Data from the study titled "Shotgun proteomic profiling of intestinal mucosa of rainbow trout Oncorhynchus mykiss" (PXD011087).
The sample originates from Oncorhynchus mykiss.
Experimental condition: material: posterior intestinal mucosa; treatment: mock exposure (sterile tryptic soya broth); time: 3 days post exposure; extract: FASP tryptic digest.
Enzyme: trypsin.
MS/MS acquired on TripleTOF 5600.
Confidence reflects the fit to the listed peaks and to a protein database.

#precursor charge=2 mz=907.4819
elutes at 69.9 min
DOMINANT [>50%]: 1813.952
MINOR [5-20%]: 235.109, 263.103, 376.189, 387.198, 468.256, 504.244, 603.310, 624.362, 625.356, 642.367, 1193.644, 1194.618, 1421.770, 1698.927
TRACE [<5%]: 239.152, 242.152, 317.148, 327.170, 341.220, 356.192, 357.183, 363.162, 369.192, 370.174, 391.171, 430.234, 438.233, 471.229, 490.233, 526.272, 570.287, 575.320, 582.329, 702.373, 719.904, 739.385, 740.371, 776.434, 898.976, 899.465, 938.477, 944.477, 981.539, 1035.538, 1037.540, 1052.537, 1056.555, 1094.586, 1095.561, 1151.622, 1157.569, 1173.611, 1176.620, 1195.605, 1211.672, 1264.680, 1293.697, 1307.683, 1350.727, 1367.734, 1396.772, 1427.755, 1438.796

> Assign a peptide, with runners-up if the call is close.
1) DFIAGVVNQLDVRPDR (very high, 99%)

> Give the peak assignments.
* 387.198 = y3+
* 642.367 = y5+
* 1211.672 = y10+
* 1367.734 = y12+
* 1438.796 = y13+
* 719.904 = y13++
* 776.434 = y14++
* 1698.927 = y15+
* 263.103 = b2+
* 376.189 = b3+
* 504.244 = b5+
* 603.310 = b6+
* 702.373 = b7+
* 944.477 = b9+
* 1427.755 = b13+
* 369.192 = y3-H2O+
* 370.174 = y3-NH3+
* 526.272 = y4-NH3+
* 624.362 = y5-H2O+
* 739.385 = y6-H2O+
* 740.371 = y6-NH3+
* 1094.586 = y9-H2O+
* 1095.561 = y9-NH3+
* 1193.644 = y10-H2O+
* 1194.618 = y10-NH3+
* 1293.697 = y11-NH3+
* 1350.727 = y12-NH3+
* 1421.770 = y13-NH3+
* 235.109 = a2+
* 575.320 = a6+
* 898.976 = p-NH3++
* 1813.952 = p+
* 242.152 = internal QL
* 341.220 = internal IAGV
* 356.192 = internal NQL
* 468.256 = internal DVRP